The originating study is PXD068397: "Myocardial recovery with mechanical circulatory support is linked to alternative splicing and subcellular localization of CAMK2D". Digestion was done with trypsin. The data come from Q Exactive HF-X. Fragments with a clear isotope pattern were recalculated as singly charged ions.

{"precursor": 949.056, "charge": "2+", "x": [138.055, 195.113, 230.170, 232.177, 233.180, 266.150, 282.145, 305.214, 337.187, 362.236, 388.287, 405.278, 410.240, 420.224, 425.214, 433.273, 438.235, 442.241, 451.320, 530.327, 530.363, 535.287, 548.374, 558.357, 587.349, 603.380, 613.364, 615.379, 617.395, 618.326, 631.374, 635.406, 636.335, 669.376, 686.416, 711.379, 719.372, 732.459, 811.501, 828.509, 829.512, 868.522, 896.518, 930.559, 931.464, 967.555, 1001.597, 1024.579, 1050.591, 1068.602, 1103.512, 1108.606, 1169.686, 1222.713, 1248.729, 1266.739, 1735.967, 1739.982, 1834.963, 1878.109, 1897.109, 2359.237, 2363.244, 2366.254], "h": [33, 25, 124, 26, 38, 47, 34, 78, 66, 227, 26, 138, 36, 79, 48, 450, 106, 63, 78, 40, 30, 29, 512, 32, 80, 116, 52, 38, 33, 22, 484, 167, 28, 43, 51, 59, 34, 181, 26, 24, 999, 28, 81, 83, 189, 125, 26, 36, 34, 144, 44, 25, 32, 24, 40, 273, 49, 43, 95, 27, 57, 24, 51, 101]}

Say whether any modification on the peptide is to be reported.
Yes, a TMTpro tag on the N-terminus and a TMTpro tag on K14.

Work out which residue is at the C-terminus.
K, lysine.

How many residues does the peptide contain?
It has 14 residues.

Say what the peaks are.
451.32: y1 +K(tmtpro)
548.37: y2 +P
635.41: y3 +S
732.46: y4 +P
829.51: y5 +P
930.56: y6 +T
1001.60: y7 +A
1169.69: y9 +PA
1266.74: y10 +P
362.24: b1 +(tmtpro)-G
433.27: b2 +A
530.33: b3 +P
631.37: b4 +T
896.52: b7 +PPA
967.56: b8 +A
1068.60: b9 +T
530.36: y2-H2O
617.40: y3-H2O
811.50: y5-H2O
1248.73: y10-H2O
613.36: b4-H2O
1050.59: b9-H2O
405.28: a2
603.38: a4
868.52: a7
1897.11: p
195.11: int. PP
266.15: int. PPA
282.15: int. PPS
337.19: int. PPAA
438.24: int. PPAAT
535.29: int. PTPPAA
305.21: tag ion

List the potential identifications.
(tmtpro)-GAPTPPAATPPSPK(tmtpro) - almost certain

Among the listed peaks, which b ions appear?
b1, b2, b3, b4, b7, b8 and b9.

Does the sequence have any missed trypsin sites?
No site was missed.

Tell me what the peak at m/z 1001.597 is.
What appears at m/z 1001.597 is y7, namely the last 7 residues (ATPPSPK), charge 1+.

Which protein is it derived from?
Nascent polypeptide-associated complex subunit alpha, muscle-specific form (NACA, E9PAV3), residues 938 to 951.